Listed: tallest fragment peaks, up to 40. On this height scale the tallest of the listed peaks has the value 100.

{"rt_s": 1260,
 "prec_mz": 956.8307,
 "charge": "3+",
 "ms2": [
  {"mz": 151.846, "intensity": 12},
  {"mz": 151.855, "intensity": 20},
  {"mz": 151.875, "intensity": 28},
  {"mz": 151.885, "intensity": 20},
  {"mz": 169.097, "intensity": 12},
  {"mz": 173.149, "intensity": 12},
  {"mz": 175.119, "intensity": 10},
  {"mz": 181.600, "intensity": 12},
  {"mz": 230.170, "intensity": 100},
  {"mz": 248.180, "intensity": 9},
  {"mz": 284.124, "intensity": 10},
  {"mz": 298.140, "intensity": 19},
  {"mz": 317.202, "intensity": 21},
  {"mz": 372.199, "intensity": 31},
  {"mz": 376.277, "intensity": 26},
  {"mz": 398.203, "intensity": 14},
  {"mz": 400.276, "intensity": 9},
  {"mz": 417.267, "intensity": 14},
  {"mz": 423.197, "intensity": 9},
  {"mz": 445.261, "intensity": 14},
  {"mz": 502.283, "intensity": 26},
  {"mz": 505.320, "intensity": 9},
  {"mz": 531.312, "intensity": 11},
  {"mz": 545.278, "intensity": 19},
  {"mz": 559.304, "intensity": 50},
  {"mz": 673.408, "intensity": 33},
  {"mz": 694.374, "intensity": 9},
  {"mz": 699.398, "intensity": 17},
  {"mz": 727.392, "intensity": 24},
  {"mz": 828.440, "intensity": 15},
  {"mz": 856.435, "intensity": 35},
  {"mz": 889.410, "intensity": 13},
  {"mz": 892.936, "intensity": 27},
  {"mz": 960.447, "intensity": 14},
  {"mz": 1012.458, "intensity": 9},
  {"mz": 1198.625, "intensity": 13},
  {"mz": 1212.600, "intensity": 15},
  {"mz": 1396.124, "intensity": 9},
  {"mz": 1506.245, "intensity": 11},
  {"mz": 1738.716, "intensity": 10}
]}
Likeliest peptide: [+229.1629]-SQGGPAEVTAAPADREEATQPAEK[+229.1629] 90%
Modifications: a TMT 6/10/11-plex tag on the N-terminus and a TMT 6/10/11-plex tag on K24; Precursor mass error: +1.3 ppm; Matched intensity: 60%; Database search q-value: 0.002; Observed mass: 2867.470 Da; Order not shown by the fragments: P5-A6, V8-A11, P12-D14, R15-Q20, P21-A22
Matched peaks:
376.277: y1
505.320: y2
673.408: y4
694.374: y10++
317.202: b1
445.261: b2
502.283: b3
559.304: b4
727.392: b6
856.435: b7
1198.625: b11
417.267: a2
531.312: a4
699.398: a6
828.440: a7
284.124: int PAD
298.140: int PAE
398.203: int ATQP
230.170: cleaved tag

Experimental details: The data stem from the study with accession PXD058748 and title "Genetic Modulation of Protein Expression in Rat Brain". The specimen is from Rattus norvegicus. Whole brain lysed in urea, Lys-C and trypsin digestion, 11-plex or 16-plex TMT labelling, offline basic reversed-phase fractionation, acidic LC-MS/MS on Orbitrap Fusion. Recorded for this sample: material: whole brain. The peptides come from proteins digested with trypsin. The instrument in this experiment was Orbitrap Fusion; ions were fragmented by HCD.